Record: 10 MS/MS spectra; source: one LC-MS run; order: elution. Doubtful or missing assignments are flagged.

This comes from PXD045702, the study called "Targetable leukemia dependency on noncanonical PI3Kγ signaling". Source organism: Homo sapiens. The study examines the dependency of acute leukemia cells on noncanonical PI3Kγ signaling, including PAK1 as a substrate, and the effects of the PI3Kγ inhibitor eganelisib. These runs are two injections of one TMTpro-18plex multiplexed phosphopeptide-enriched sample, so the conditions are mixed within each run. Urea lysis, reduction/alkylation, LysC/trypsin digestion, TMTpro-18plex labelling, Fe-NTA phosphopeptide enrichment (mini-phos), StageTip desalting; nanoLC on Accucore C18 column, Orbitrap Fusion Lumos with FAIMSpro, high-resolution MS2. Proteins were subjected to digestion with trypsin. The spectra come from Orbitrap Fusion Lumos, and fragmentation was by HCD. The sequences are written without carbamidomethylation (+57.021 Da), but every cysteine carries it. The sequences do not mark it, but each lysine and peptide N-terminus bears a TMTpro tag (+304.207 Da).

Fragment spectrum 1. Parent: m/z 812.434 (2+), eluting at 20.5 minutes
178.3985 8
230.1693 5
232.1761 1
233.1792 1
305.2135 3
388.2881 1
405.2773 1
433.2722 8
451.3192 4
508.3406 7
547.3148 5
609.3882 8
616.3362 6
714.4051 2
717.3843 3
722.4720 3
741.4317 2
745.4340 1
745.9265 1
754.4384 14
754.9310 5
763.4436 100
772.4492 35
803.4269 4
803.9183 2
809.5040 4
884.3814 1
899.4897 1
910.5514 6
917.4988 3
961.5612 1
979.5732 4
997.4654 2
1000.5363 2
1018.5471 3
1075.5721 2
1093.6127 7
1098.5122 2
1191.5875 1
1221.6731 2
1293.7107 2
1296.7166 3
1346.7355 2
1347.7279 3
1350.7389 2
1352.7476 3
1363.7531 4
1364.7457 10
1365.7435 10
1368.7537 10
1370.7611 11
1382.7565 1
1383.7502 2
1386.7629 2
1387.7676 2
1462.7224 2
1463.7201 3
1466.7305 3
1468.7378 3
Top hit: QNS[Phospho]TSLTGK (prob. 0.99)
Formula: C53[13C]14H117N14[15N]4O25P
Calculated monoisotopic mass: 1622.8526 Da
Cleavages seen: 8 of 8
Precursor neutral mass: 1622.853 Da
Stretches of unproven order: none
Peak identities: {"y1": 451.3192, "y2": 508.3406, "y3": 609.3882, "y4": 722.4720, "y5": 809.5040, "y6": 910.5514, "y8": 1191.5875, "b1": 433.2722, "b2": 547.3148, "y7-H3PO4": 979.5732, "y8-H3PO4": 1093.6127, "b3-H3PO4": 616.3362, "b4-H3PO4": 717.3843, "b5-H2O": 884.3814, "b6-H3PO4": 917.4988, "b6-H2O": 997.4654, "b7-H3PO4": 1018.5471, "b7-H2O": 1098.5122, "b8-H3PO4": 1075.5721, "a1": 405.2773, "parent-H3PO4++": 763.4436, "parent-H2O++": 803.4269, "parent-NH3++": 803.9183, "tag ion": 305.2135}

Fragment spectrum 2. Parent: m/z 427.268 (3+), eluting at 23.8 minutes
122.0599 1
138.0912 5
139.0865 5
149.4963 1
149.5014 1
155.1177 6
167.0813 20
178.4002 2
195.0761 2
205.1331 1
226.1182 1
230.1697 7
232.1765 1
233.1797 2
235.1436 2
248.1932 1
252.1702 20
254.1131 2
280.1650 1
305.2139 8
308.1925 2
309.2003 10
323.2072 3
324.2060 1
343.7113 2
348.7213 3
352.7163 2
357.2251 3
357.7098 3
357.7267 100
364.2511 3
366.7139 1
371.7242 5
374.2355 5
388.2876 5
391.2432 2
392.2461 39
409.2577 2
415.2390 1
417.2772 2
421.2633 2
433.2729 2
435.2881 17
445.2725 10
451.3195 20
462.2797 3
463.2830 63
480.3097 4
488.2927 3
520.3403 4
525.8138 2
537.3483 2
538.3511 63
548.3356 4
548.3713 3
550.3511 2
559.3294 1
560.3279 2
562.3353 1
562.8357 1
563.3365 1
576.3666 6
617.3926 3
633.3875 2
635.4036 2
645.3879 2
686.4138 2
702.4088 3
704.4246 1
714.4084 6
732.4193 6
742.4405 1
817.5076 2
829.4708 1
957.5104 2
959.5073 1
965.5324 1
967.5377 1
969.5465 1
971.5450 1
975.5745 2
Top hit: SALS[Dehydrated]PSK (prob. 0.85); something unlisted (prob. 0.15)
Formula: C45[13C]14H100N10[15N]4O16
Calculated monoisotopic mass: 1278.7793 Da
Cleavages seen: 6 of 6
Precursor neutral mass: 1278.782 Da
Stretches of unproven order: none
Peak identities: {"y1": 451.3195, "y2": 538.3511, "y3": 635.4036, "y4": 704.4246, "y4++": 352.7163, "y5": 817.5076, "y5++": 409.2577, "b1": 392.2461, "b2": 463.2830, "b3": 576.3666, "b4": 645.3879, "b5": 742.4405, "b6": 829.4708, "y2-H2O": 520.3403, "y3-H2O": 617.3926, "y3-H2O++": 309.2003, "y4-H2O": 686.4138, "y4-H2O++": 343.7113, "b2-H2O": 445.2725, "a1": 364.2511, "a2": 435.2881, "a3": 548.3713, "parent-H2O+++": 421.2633, "internal S[Dehydrated]P-CO": 139.0865, "internal S[Dehydrated]P": 167.0813, "internal S[Dehydrated]PS": 254.1131, "internal LS[Dehydrated]P": 280.1650, "tag ion": 305.2139}

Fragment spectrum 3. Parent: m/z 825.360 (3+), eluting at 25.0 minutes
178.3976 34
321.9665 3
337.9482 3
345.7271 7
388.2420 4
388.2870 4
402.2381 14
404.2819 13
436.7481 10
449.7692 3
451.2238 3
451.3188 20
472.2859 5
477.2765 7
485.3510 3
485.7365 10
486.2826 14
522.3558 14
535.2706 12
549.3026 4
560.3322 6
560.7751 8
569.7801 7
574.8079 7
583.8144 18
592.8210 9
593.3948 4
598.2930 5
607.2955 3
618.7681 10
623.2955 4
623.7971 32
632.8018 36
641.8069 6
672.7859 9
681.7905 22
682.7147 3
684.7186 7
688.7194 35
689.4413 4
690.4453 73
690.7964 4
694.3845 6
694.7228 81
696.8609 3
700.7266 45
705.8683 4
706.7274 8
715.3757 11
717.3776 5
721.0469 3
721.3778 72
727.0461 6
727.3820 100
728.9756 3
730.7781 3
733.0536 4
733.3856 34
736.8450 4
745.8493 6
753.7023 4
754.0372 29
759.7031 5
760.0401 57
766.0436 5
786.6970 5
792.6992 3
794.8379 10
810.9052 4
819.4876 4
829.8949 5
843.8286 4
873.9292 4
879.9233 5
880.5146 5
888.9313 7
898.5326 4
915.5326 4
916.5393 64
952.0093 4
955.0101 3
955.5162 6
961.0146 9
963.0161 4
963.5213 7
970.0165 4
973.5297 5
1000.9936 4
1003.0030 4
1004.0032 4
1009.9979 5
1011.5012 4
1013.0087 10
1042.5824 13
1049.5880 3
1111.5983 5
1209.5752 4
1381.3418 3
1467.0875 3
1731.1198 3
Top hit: VSS[Phospho]SRS[Phospho]VS[Phospho]GS[Phospho]PEPAAK (prob. 0.45); VS[Phospho]SSRS[Phospho]VS[Phospho]GS[Phospho]PEPAAK (prob. 0.25); VSSS[Phospho]RS[Phospho]VS[Phospho]GS[Phospho]PEPAAK (prob. 0.25)
These differ only in where the modification sits.
Precursor neutral mass: 2473.058 Da
Peak identities, assuming the first: {"y1": 451.3188, "y2": 522.3558, "y3": 593.3948, "y4": 690.4453, "y4++": 345.7271, "y5": 819.4876, "y6": 916.5393, "b1": 404.2819, "b5++": 451.2238, "y6-H2O": 898.5326, "y6-H2O++": 449.7692, "y8-H3PO4": 1042.5824, "y9-H3PO4": 1209.5752, "b3-H3PO4": 560.3322, "b5-H3PO4++": 402.2381, "b6-H3PO4++": 485.7365, "b7-H3PO4++": 535.2706, "b8-H3PO4++": 618.7681, "b10-H3PO4++": 730.7781, "b12-H3PO4++": 843.8286, "parent-H3PO4+++": 792.6992}

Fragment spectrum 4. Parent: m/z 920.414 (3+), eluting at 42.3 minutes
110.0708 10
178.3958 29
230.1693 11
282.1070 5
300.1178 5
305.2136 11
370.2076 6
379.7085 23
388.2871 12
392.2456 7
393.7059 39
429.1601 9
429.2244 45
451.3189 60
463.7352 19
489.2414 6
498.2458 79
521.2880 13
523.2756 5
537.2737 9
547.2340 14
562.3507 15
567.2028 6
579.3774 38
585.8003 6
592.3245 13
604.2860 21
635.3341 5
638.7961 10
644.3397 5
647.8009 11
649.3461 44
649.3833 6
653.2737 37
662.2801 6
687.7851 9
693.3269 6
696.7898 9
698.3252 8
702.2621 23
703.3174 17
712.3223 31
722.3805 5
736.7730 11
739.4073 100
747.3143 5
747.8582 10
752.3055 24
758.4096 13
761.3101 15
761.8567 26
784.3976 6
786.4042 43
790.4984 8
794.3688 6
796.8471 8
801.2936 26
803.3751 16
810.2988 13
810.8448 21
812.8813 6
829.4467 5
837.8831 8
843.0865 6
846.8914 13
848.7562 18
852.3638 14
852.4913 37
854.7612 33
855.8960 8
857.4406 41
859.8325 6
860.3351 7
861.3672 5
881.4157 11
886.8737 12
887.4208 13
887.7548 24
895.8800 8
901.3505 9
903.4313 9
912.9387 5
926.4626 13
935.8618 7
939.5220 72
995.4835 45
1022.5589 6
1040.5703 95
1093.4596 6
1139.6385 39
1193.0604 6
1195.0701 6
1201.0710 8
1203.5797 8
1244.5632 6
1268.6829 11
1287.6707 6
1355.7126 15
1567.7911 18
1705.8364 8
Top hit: SEAGHAS[Phospho]S[Phospho]PDSEVTSLCQK with an M+1 precursor (prob. 0.99)
Formula: C95[13C]14H180N26[15N]4O46P2S
Calculated monoisotopic mass: 2757.2215 Da
Cleavages seen: 16 of 18
Precursor neutral mass: 2758.220 Da (M+1 peak)
Stretches of unproven order: P9-D10
Peak identities: {"y1": 451.3189, "y2": 579.3774, "y3": 739.4073, "y3++": 370.2076, "y4": 852.4913, "y5": 939.5220, "y6": 1040.5703, "y7": 1139.6385, "y8": 1268.6829, "y9": 1355.7126, "y11": 1567.7911, "y11++": 784.3976, "b1": 392.2456, "b2": 521.2880, "b3": 592.3245, "b4": 649.3461, "b5": 786.4042, "b5++": 393.7059, "b6": 857.4406, "b6++": 429.2244, "b10++": 702.2621, "b12++": 810.2988, "b13++": 859.8325, "y2-NH3": 562.3507, "y3-NH3": 722.3805, "y6-H2O": 1022.5589, "b7-H3PO4": 926.4626, "b7-H3PO4++": 463.7352, "b8-H3PO4": 1093.4596, "b8-H3PO4++": 547.2340, "b10-H3PO4++": 653.2737, "b11-H3PO4++": 696.7898, "b11-H2O++": 736.7730, "b12-H3PO4++": 761.3101, "b12-H2O++": 801.2936, "b13-H3PO4++": 810.8448, "b14-H3PO4++": 861.3672, "b14-H2O++": 901.3505, "a5": 758.4096, "a6": 829.4467, "parent-H3PO4+++": 887.4208, "internal PDS-H2O": 282.1070, "internal PDS": 300.1178, "internal PDSE": 429.1601, "immonium H": 110.0708, "tag ion": 305.2136, "b13++ isotope": 860.3351, "parent-H3PO4+++ isotope": 887.7548}

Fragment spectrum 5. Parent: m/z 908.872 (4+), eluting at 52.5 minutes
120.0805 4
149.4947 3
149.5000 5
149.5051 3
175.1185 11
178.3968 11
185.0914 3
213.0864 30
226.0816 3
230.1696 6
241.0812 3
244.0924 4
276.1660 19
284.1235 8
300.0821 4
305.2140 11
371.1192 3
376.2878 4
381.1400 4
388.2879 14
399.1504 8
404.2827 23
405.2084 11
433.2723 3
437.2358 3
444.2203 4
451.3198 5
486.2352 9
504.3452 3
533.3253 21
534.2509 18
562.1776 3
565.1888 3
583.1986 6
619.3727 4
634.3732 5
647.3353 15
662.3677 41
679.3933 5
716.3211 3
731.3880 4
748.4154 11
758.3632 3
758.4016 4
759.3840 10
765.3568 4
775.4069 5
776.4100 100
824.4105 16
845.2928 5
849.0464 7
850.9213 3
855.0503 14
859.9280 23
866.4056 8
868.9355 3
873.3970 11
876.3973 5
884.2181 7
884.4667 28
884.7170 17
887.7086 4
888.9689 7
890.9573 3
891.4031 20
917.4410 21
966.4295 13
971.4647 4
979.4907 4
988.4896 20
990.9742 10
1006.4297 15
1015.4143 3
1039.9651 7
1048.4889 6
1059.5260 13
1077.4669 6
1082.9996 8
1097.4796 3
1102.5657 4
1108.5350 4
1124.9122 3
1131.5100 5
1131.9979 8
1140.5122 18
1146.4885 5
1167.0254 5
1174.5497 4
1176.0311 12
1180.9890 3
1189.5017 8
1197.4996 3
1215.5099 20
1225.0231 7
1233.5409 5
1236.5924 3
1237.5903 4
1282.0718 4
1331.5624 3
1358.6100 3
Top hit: VEENPDADS[Phospho]DFDAKS[Phospho]S[Phospho]ADDEIEETR (prob. 0.98)
Formula: C128[13C]14H223N32[15N]4O68P3
Calculated monoisotopic mass: 3631.4662 Da
Cleavages seen: 16 of 24
Precursor neutral mass: 3631.459 Da
Stretches of unproven order: P5-D6, S9-F11, D12-S16, D19-E20
Peak identities: {"y1": 175.1185, "y2": 276.1660, "y3": 405.2084, "y4": 534.2509, "y5": 647.3353, "y7": 891.4031, "y8": 1006.4297, "y9": 1077.4669, "y14++": 1015.4143, "b1": 404.2827, "b2": 533.3253, "b3": 662.3677, "b4": 776.4100, "b6": 988.4896, "b7": 1059.5260, "b8": 1174.5497, "y6-H2O": 758.3632, "y7-H2O": 873.3970, "y14-H3PO4++": 966.4295, "y15-H3PO4++": 1039.9651, "y16-H3PO4++": 1097.4796, "b4-H2O": 758.4016, "b4-NH3": 759.3840, "b6-NH3": 971.4647, "b10-H3PO4": 1358.6100, "a1": 376.2878, "a3": 634.3732, "a4": 748.4154, "internal PD-CO": 185.0914, "internal PD": 213.0864, "internal EN-H2O": 226.0816, "internal EN": 244.0924, "internal PDA": 284.1235, "internal PDAD": 399.1504, "internal AK": 504.3452, "internal DAK": 619.3727, "immonium F": 120.0805, "tag ion": 305.2140}

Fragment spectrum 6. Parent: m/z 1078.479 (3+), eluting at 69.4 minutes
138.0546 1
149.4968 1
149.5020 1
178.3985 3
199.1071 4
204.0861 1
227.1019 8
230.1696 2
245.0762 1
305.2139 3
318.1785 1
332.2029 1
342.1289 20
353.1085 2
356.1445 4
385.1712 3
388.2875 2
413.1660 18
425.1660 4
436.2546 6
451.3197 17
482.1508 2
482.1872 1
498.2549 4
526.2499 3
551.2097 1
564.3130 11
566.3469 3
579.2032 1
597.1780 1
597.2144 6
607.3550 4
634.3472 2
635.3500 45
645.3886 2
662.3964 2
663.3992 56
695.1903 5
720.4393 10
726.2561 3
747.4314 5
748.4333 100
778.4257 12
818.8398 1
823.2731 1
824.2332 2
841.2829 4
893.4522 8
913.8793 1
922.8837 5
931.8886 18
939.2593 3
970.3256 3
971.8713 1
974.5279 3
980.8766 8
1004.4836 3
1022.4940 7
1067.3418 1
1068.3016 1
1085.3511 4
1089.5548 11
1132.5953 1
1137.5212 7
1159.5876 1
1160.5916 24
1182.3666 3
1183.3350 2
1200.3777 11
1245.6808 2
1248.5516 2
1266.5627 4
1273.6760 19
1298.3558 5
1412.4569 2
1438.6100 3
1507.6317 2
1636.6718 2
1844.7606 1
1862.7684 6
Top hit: MQAIPEDAIPEES[Phospho]GDEDEDDPDK (prob. 0.99)
Formula: C119[13C]14H208N27[15N]4O57PS
Calculated monoisotopic mass: 3232.4140 Da
Cleavages seen: 17 of 22
Precursor neutral mass: 3232.415 Da
Cleavage: one end was not made by the enzyme
Stretches of unproven order: P5-E6, P10-S13, G14-D15
Peak identities: {"y1": 451.3197, "y2": 566.3469, "y3": 663.3992, "y3++": 332.2029, "y4": 778.4257, "y5": 893.4522, "y6": 1022.4940, "y7": 1137.5212, "y8": 1266.5627, "y10": 1438.6100, "y14++": 980.8766, "b1": 436.2546, "b2": 564.3130, "b3": 635.3500, "b4": 748.4333, "b6": 974.5279, "b7": 1089.5548, "b8": 1160.5916, "b9": 1273.6760, "y3-H2O": 645.3886, "y6-H2O": 1004.4836, "y8-H2O": 1248.5516, "y11-H3PO4": 1507.6317, "y12-H3PO4": 1636.6718, "y12-H3PO4++": 818.8398, "y14-H3PO4": 1862.7684, "y14-H3PO4++": 931.8886, "y14-H2O++": 971.8713, "a3": 607.3550, "a4": 720.4393, "a8": 1132.5953, "a9": 1245.6808, "internal PE-CO": 199.1071, "internal PE": 227.1019, "internal ED": 245.0762, "internal PED": 342.1289, "internal PEE": 356.1445, "internal PEDA": 413.1660, "internal PEDAI": 526.2499, "internal PEES[Phospho]GD": 695.1903, "tag ion": 305.2139}

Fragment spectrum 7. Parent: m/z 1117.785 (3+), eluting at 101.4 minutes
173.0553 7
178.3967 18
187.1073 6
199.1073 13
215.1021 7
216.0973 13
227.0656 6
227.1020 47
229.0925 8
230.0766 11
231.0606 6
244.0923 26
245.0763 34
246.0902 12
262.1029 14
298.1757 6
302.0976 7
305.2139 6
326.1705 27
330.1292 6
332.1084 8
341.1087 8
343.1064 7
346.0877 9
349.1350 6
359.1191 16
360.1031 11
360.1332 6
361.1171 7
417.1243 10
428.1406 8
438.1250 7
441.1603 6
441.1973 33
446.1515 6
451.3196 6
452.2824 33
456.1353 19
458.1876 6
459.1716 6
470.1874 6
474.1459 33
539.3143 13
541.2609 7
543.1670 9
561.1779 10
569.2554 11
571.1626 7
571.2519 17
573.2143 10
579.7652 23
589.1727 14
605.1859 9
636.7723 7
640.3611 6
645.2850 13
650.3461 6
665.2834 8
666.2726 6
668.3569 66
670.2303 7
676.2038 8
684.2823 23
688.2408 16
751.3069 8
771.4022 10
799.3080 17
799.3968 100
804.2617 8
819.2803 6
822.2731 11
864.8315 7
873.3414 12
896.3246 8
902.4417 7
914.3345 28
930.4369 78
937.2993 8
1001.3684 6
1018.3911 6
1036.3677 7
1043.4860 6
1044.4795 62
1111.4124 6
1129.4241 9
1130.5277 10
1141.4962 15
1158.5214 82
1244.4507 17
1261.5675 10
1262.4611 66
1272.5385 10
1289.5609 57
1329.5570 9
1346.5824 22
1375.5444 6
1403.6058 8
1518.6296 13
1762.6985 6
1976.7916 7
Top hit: FSEMMNNMGGDEDVDLPEVDGADDDSQD (prob. 0.99)
Formula: C128[13C]7H204N32[15N]2O59S3
Calculated monoisotopic mass: 3350.3346 Da
Cleavages seen: 19 of 27
Precursor neutral mass: 3350.333 Da
Cleavage: one end was not made by the enzyme
Stretches of unproven order: E12-D13, V14-D15, P17-E18, G21-D25, Q27-D28
Peak identities: {"y2": 262.1029, "y3": 349.1350, "y8": 822.2731, "y9": 937.2993, "y10": 1036.3677, "y12": 1262.4611, "y13": 1375.5444, "b1": 452.2824, "b2": 539.3143, "b3": 668.3569, "b4": 799.3968, "b5": 930.4369, "b6": 1044.4795, "b7": 1158.5214, "b8": 1289.5609, "b9": 1346.5824, "b10": 1403.6058, "b11": 1518.6296, "b13": 1762.6985, "b15": 1976.7916, "y2-H2O": 244.0923, "y2-NH3": 245.0763, "y3-NH3": 332.1084, "y4-H2O": 446.1515, "y5-H2O": 561.1779, "y6-H2O": 676.2038, "y8-H2O": 804.2617, "y12-H2O": 1244.4507, "b3-H2O": 650.3461, "b7-NH3": 1141.4962, "b8-NH3": 1272.5385, "b9-NH3": 1329.5570, "a3": 640.3611, "a4": 771.4022, "a5": 902.4417, "a7": 1130.5277, "a8": 1261.5675, "internal GD": 173.0553, "internal DV-CO": 187.1073, "internal PE-CO": 199.1073, "internal DV": 215.1021, "internal SQ": 216.0973, "internal PE": 227.1020, "internal NN": 229.0925, "internal GGD": 230.0766, "internal DD": 231.0606, "internal MN": 246.0902, "internal GDE": 302.0976, "internal DLP": 326.1705, "internal DVD": 330.1292, "internal DDD": 346.0877, "internal GGDE": 359.1191, "internal DED": 360.1031, "internal MNN": 360.1332, "internal MGGD": 361.1171, "internal GDED": 417.1243, "internal PEVD": 441.1973, "internal DEDV": 459.1716, "internal PEVDGA": 569.2554, "tag ion": 305.2139}

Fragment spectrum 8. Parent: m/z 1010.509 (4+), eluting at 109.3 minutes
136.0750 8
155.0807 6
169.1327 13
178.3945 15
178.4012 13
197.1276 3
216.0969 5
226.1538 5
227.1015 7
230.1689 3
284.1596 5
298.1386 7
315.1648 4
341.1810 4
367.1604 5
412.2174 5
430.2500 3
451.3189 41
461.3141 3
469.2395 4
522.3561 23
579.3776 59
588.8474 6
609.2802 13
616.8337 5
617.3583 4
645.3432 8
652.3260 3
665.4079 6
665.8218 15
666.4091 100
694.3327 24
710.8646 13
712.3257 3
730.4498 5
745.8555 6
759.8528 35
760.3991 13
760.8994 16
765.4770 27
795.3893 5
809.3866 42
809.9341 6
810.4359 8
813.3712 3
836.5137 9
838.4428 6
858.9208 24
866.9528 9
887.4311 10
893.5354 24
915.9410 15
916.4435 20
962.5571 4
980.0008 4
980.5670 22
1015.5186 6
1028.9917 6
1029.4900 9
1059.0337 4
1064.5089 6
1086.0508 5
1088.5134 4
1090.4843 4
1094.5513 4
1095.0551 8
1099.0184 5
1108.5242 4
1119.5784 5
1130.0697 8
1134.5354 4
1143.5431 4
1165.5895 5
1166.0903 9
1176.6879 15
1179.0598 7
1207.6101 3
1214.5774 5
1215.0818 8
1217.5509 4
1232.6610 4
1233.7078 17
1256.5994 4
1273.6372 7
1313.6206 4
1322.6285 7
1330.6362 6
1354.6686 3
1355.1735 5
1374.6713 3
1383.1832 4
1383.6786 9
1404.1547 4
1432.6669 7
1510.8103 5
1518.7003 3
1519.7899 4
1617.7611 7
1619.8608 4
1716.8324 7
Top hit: RSLS[Phospho]EMEIGMVVGGPEASAAATGGYGPVSGAVSGAK (prob. 0.70); RS[Phospho]LSEMEIGMVVGGPEASAAATGGYGPVSGAVSGAK (prob. 0.25)
These differ only in where the modification sits.
Precursor neutral mass: 4038.007 Da
Peak identities, assuming the first: {"y1": 451.3189, "y2": 522.3561, "y3": 579.3776, "y4": 666.4091, "y5": 765.4770, "y6": 836.5137, "y7": 893.5354, "y8": 980.5670, "y10": 1176.6879, "y10++": 588.8474, "y11": 1233.7078, "y11++": 617.3583, "y14": 1510.8103, "b1": 461.3141, "b6": 1088.5134, "b7": 1217.5509, "b7++": 609.2802, "b8": 1330.6362, "b8++": 665.8218, "b9++": 694.3327, "b10": 1518.7003, "b10++": 759.8528, "b11": 1617.7611, "b11++": 809.3866, "b12": 1716.8324, "b12++": 858.9208, "b13++": 887.4311, "b14++": 915.9410, "b16++": 1028.9917, "b17++": 1064.5089, "b19++": 1143.5431, "b20++": 1179.0598, "b21++": 1214.5774, "y8-H2O": 962.5571, "b4-H3PO4": 730.4498, "b5-H3PO4++": 430.2500, "b7-H3PO4": 1119.5784, "b8-H3PO4": 1232.6610, "b8-NH3": 1313.6206, "b8-H3PO4++": 616.8337, "b9-H3PO4++": 645.3432, "b10-H3PO4++": 710.8646, "b11-H3PO4": 1519.7899, "b11-H3PO4++": 760.3991, "b12-H3PO4++": 809.9341, "b13-H3PO4++": 838.4428, "b14-H3PO4++": 866.9528, "b16-H3PO4++": 980.0008, "b17-H3PO4++": 1015.5186, "b18-H3PO4++": 1059.0337, "b18-H2O++": 1099.0184, "b19-H3PO4++": 1094.5513, "b19-H2O++": 1134.5354, "b20-H3PO4++": 1130.0697, "b21-H3PO4++": 1165.5895, "b22-NH3++": 1256.5994, "b25-H3PO4++": 1354.6686, "b26-H3PO4++": 1383.1832, "internal GP": 155.0807, "internal PV-CO": 169.1327, "internal PV": 197.1276, "internal TGG": 216.0969, "internal PE": 227.1015, "internal PVS": 284.1596, "internal PEA": 298.1386, "internal AAAT": 315.1648, "internal GPVS": 341.1810, "internal PVSGA": 412.2174, "immonium Y": 136.0750, "b11-H3PO4++ isotope": 760.8994, "b12-H3PO4++ isotope": 810.4359, "b14++ isotope": 916.4435, "b16++ isotope": 1029.4900, "b19-H3PO4++ isotope": 1095.0551, "b21-H3PO4++ isotope": 1166.0903, "b21++ isotope": 1215.0818, "b25-H3PO4++ isotope": 1355.1735, "b26-H3PO4++ isotope": 1383.6786}

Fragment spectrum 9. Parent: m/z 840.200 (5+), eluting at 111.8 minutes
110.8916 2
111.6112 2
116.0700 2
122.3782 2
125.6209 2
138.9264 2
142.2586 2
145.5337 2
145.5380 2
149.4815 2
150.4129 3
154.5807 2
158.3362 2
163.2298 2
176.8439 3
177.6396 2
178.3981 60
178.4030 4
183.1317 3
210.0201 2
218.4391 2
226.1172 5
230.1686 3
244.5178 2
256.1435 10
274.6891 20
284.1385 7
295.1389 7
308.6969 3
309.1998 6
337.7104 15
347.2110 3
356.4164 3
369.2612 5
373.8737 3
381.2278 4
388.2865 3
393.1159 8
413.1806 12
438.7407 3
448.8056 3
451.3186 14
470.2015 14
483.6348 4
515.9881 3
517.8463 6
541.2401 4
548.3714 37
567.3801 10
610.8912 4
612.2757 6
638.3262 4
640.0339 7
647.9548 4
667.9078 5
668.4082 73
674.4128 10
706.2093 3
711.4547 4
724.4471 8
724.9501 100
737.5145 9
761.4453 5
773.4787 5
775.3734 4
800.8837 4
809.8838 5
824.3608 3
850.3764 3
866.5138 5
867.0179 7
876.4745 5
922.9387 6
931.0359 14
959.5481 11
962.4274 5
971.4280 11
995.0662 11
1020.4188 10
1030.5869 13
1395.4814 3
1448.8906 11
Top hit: KPSLVSDLPWEGAAPQS[Phospho]PSFS[Phospho]GSEDSGS[Phospho]PK (prob. 0.35); KPSLVSDLPWEGAAPQS[Phospho]PSFSGS[Phospho]EDSGS[Phospho]PK (prob. 0.30); KPSLVSDLPWEGAAPQS[Phospho]PS[Phospho]FSGSEDSGS[Phospho]PK (prob. 0.25)
These differ only in where the modification sits.
Precursor neutral mass: 4195.964 Da
Peak identities, assuming the first: {"y1": 451.3186, "y2": 548.3714, "y2++": 274.6891, "b1": 737.5145, "b1++": 369.2612, "b4++": 517.8463, "b5++": 567.3801, "b6++": 610.8912, "b7++": 668.4082, "b8": 1448.8906, "b8++": 724.9501, "b9++": 773.4787, "b10++": 866.5138, "b11++": 931.0359, "b12++": 959.5481, "b13++": 995.0662, "b14++": 1030.5869, "y3-H3PO4++": 309.1998, "y4-H3PO4": 674.4128, "y4-H3PO4++": 337.7104, "y5-H3PO4": 761.4453, "y5-H3PO4++": 381.2278, "y6-H3PO4": 876.4745, "y6-H3PO4++": 438.7407, "y13-H3PO4++": 824.3608, "y16-H3PO4++": 1020.4188, "internal PQ": 226.1172, "internal PW-CO": 256.1435, "internal PW": 284.1385, "internal PQS[Phospho]": 393.1159, "internal PWE": 413.1806, "internal PWEG": 470.2015, "internal PWEGA": 541.2401, "internal PWEGAA": 612.2757, "b10++ isotope": 867.0179}

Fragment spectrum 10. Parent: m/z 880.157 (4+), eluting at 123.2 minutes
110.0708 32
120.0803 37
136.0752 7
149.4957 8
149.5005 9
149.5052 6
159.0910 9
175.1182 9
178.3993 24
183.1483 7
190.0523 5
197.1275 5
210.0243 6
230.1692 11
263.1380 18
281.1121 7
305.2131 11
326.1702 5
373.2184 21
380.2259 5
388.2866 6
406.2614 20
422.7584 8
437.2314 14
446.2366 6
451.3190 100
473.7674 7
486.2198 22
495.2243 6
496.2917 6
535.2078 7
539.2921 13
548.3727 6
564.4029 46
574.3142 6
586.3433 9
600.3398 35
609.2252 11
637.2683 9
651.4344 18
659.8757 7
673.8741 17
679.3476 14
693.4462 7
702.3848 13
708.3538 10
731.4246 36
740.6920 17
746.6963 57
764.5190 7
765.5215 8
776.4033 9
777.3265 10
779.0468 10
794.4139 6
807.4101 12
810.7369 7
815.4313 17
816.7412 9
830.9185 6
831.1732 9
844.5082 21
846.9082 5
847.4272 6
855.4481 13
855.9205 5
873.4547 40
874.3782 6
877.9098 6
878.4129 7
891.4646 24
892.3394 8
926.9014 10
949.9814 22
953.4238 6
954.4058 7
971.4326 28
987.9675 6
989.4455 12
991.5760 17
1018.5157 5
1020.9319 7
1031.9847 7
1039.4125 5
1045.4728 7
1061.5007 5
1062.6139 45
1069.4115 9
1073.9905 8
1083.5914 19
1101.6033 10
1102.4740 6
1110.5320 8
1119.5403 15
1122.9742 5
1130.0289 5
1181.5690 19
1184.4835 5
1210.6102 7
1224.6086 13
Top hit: TPLDLFAHFGPEPGDHSDPLPPS[Phospho]APS[Phospho]PTR with an M+1 precursor (prob. 0.95)
Formula: C146[13C]7H229N37[15N]2O52P2
Calculated monoisotopic mass: 3515.6125 Da
Cleavages seen: 18 of 28
Precursor neutral mass: 3516.599 Da (M+1 peak)
Stretches of unproven order: P2-D4, P11-E12, P13-D15, P21-A24, P25-S26, P27-T28
Peak identities: {"y1": 175.1182, "y3": 373.2184, "y5": 637.2683, "y9": 1069.4115, "y9++": 535.2078, "b1": 406.2614, "b4": 731.4246, "b5": 844.5082, "b6": 991.5760, "b7": 1062.6139, "b8++": 600.3398, "b9++": 673.8741, "b10++": 702.3848, "b12++": 815.4313, "b15++": 949.9814, "b16++": 1018.5157, "b16+++": 679.3476, "b17+++": 708.3538, "b18++": 1119.5403, "b18+++": 746.6963, "b19+++": 779.0468, "b20++": 1224.6086, "b20+++": 816.7412, "y5-H3PO4": 539.2921, "y7-H3PO4": 777.3265, "y8-H3PO4": 874.3782, "y9-H3PO4": 971.4326, "y9-H3PO4++": 486.2198, "y11-H3PO4": 1181.5690, "b18-H2O++": 1110.5320, "internal PLD": 326.1702, "internal PGDHSD": 609.2252, "immonium H": 110.0708, "immonium F": 120.0803, "tag ion": 305.2131}